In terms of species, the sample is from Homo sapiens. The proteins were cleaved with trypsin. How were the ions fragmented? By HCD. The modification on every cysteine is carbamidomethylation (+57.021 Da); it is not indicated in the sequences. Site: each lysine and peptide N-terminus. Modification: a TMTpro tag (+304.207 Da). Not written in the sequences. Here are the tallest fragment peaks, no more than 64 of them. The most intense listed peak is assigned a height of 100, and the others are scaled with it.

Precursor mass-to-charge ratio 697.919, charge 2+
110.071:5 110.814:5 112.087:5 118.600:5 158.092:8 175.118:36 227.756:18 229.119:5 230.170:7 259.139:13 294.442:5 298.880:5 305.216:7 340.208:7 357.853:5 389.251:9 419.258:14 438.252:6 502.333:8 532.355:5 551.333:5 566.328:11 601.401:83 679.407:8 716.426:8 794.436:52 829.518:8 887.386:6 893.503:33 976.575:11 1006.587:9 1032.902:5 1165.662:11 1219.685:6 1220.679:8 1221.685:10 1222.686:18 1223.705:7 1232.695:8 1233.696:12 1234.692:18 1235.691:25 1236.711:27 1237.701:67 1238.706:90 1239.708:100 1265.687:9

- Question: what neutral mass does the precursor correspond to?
  That works out to 1393.823 Da: (m/z − 1.00728) × 2.

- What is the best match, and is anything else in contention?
  NFIDVIITR, 99%

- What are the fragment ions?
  [(112.087, "Imm-R-NH3"), (158.092, "y1-NH3"), (175.118, "y1"), (259.139, "y2-NH3"), (305.216, "tag ion"), (389.251, "y3"), (419.258, "b1"), (502.333, "y4"), (566.328, "b2"), (601.401, "y5"), (679.407, "b3"), (716.426, "y6"), (794.436, "b4"), (829.518, "y7"), (893.503, "b5"), (976.575, "y8"), (1006.587, "b6")]

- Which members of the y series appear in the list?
  y1, y3, y4, y5, y6, y7 and y8.

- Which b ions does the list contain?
  b1, b2, b3, b4, b5 and b6.

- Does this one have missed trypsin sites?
  There are none.